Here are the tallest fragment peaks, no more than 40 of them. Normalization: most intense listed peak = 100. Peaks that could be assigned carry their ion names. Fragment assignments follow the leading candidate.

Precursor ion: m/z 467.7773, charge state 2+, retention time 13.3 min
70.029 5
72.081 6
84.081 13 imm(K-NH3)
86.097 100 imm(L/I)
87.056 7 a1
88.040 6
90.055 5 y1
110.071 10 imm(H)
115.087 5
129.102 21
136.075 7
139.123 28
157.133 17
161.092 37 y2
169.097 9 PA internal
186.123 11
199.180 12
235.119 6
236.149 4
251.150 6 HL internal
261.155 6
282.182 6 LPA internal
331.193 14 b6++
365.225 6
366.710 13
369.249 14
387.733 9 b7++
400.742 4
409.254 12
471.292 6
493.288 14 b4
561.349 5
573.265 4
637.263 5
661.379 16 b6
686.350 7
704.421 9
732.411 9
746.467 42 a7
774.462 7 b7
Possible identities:
1. NKHLPAIAA [0.95]
Modifications: none
Cleavages seen: 4 of 8
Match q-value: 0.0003
Taxon: Sordaria macrospora
Measured neutral mass: 933.540 Da
Peptide ends: one end was not made by the enzyme

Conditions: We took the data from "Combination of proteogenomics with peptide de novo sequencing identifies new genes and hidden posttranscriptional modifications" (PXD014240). The biological material was derived from Sordaria macrospora. Sample conditions: strain: R19027 (wild type); genotype: wild type; genome: PRJNA391581; material: mycelium; time: 7 days; medium: BMM liquid medium; method: trypsin digestion, pH 8. Protein digestion was performed with trypsin.